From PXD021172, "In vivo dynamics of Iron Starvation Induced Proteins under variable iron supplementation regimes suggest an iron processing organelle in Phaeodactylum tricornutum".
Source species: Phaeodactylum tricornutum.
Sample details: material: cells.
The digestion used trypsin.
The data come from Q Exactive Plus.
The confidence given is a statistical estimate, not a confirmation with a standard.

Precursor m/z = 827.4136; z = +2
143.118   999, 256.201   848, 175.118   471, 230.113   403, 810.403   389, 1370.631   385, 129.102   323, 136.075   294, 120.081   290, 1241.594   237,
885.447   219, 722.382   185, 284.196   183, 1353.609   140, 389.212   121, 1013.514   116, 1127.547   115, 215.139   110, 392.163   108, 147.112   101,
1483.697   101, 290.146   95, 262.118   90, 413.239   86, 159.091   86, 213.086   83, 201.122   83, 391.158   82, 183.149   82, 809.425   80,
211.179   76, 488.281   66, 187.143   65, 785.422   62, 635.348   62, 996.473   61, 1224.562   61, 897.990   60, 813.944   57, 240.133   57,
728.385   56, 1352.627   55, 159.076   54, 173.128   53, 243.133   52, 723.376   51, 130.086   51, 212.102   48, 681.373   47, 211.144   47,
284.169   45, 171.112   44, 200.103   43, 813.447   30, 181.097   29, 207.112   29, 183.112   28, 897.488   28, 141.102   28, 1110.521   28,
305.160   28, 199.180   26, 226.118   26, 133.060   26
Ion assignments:
- y1, 175.12
- y2, 290.15
- y3, 389.21
- y4, 488.28
- y5, 635.35
- y6, 722.38
- y7, 885.45
- y8, 1013.51
- y9, 1127.55
- y10, 1241.59
- y11, 1370.63
- y12, 1483.70
- b1, 171.11
- b2, 284.20
- b3, 413.24
- y8-NH3, 996.47
- y9-NH3, 1110.52
- y10-NH3, 1224.56
- y11-H2O, 1352.63
- y11-NH3, 1353.61
- a1, 143.12
- a2, 256.20
- internal LE-CO, 215.14
- internal LE, 243.13
- Imm-F, 120.08
- Imm-Y, 136.08
Possible identities: {"(+57.02)-LLENNQYSFVVDR": "75%", "something else": "25%"}